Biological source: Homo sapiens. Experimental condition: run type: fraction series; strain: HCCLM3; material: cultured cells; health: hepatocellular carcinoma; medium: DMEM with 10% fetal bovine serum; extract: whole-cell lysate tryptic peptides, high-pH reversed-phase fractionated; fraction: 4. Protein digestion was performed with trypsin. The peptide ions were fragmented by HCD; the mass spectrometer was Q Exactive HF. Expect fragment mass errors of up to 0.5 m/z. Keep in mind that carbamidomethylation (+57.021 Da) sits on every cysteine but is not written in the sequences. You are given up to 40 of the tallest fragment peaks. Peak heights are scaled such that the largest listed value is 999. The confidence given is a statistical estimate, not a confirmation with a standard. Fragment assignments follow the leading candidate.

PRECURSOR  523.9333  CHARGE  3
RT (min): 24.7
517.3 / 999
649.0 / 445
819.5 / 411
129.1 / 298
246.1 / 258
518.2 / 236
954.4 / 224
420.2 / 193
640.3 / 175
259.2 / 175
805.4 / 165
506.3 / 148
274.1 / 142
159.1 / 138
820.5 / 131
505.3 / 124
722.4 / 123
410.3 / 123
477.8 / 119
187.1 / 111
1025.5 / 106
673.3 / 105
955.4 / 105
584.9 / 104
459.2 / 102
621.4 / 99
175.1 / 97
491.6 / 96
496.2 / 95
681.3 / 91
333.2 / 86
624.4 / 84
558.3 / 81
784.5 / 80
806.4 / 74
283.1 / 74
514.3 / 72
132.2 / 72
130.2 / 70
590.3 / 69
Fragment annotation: imm(W) at 159.1 | y1 at 175.1 | a2 at 246.1 | y5 2+ at 259.2 | b2 at 274.1 | y3 at 333.2 | y4 at 420.2 | b8 2+ at 477.8 | y5 at 517.3 | y5 isotope at 518.2 | b4 at 558.3 | y11 2+ at 584.9 | y12 2+ at 649.0 | y7 at 673.3 | b8 at 954.4 | b8 isotope at 955.4
Plausible peptides:
#1 SWQRPNQGVPSTGR	secure, 99%
Modified residues: none | Theoretical neutral mass: 1568.7808 Da | Mass error: -1.7 ppm | Share of listed intensity explained: 54% | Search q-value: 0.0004 | From protein: PDZ and LIM domain protein 5 (PDLIM5, Q96HC4) | Position in protein: 362-375 | Protein's organism: Homo sapiens | Cleavage: one end was not made by the enzyme